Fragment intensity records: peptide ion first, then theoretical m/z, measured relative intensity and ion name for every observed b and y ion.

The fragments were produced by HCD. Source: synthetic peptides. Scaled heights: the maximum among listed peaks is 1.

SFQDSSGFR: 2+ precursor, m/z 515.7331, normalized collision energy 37
175.119, int 0.266 y1
233.624, int 0.006 y4 2+
235.108, int 0.220 b2
277.140, int 0.025 y5 2+
322.187, int 0.226 y2
379.209, int 0.311 y3
398.683, int 0.005 y7 2+
466.241, int 0.282 y4
478.193, int 0.007 b4
553.273, int 1.000 y5
668.300, int 0.898 y6
796.358, int 0.857 y7
943.427, int 0.011 y8

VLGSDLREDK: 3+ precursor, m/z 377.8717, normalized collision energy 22
147.113, int 0.025 y1
213.160, int 0.072 b2
262.140, int 0.039 y2
270.181, int 0.003 b3
330.687, int 0.109 y5 2+
357.213, int 0.001 b4
388.201, int 0.014 y6 2+
391.182, int 0.002 y3
431.717, int 0.032 y7 2+
460.228, int 1.000 y8 2+
472.240, int 0.008 b5
516.770, int 0.448 y9 2+
547.283, int 0.007 y4
660.367, int 0.014 y5
775.394, int 0.011 y6
862.427, int 0.006 y7
919.448, int 0.010 y8

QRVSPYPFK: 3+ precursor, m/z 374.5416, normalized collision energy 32
143.087, int 0.020 b2 2+
147.113, int 0.494 y1
192.621, int 0.022 b3 2+
196.121, int 0.088 y3 2+
236.137, int 0.094 b4 2+
284.664, int 0.134 b5 2+
285.167, int 0.273 b2
294.181, int 0.583 y2
326.179, int 0.036 y5 2+
384.235, int 0.159 b3
391.234, int 0.852 y3
471.267, int 1.000 b4
497.279, int 0.004 y8 2+
554.297, int 0.086 y4
568.320, int 0.010 b5
651.350, int 0.029 y5
731.383, int 0.027 b6
738.382, int 0.005 y6

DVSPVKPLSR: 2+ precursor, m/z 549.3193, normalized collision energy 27
175.119, int 0.031 y1
215.103, int 0.205 b2
262.151, int 0.006 y2
300.695, int 0.018 y5 2+
302.135, int 0.109 b3
350.229, int 0.010 y6 2+
375.235, int 0.005 y3
398.756, int 0.854 y7 2+
399.187, int 0.025 b4
442.272, int 1.000 y8 2+
472.288, int 0.261 y4
491.806, int 0.263 y9 2+
498.256, int 0.022 b5
600.383, int 0.113 y5
626.351, int 0.005 b6
699.451, int 0.044 y6
796.504, int 0.249 y7
883.536, int 0.111 y8
923.520, int 0.005 b9

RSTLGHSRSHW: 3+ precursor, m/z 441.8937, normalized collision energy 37
205.097, int 0.147 y1
244.140, int 0.141 b2
326.680, int 0.150 b6 2+
345.188, int 0.341 b3
448.246, int 0.220 b8 2+
458.272, int 0.154 b4
491.762, int 0.201 b9 2+
515.294, int 1.000 b5
560.292, int 0.343 b10 2+
672.321, int 0.389 y5
809.380, int 0.110 y6

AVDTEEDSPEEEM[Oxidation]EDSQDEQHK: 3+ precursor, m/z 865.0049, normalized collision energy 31
147.113, int 0.096 y1
171.113, int 0.891 b2
284.172, int 0.354 y2
286.140, int 0.484 b3
387.187, int 0.214 b4
412.230, int 0.166 y3
436.199, int 0.052 y7 2+
516.230, int 0.082 b5
541.273, int 0.273 y4
631.751, int 0.066 y10 2+
645.273, int 0.050 b6
656.300, int 0.336 y5
760.794, int 0.126 y12 2+
784.358, int 0.137 y6
825.315, int 0.045 y13 2+
871.390, int 0.596 y7
873.842, int 1.000 y14 2+
917.358, int 0.532 y15 2+
974.871, int 0.176 y16 2+
986.417, int 0.388 y8
1039.392, int 0.172 y17 2+
1103.914, int 0.127 y18 2+
1115.460, int 0.354 y9
1154.438, int 0.108 y19 2+
1211.951, int 0.195 y20 2+
1262.495, int 0.249 y10
1391.538, int 0.224 y11
1520.581, int 0.130 y12

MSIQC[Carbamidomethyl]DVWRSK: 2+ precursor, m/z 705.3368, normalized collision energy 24
147.113, int 0.051 y1
219.080, int 0.275 b2
234.145, int 0.240 y2
332.164, int 0.101 b3
390.246, int 0.317 y3
460.222, int 0.241 b4
539.759, int 0.579 y8 2+
576.325, int 0.486 y4
588.768, int 0.112 b9 2+
596.301, int 1.000 y9 2+
620.253, int 0.049 b5
639.817, int 0.651 y10 2+
675.394, int 0.494 y5
735.280, int 0.216 b6
790.421, int 0.329 y6
834.348, int 0.113 b7
950.451, int 0.947 y7
1078.510, int 0.646 y8
1176.529, int 0.206 b9
1191.594, int 0.120 y9
1263.561, int 0.116 b10
1278.626, int 0.101 y10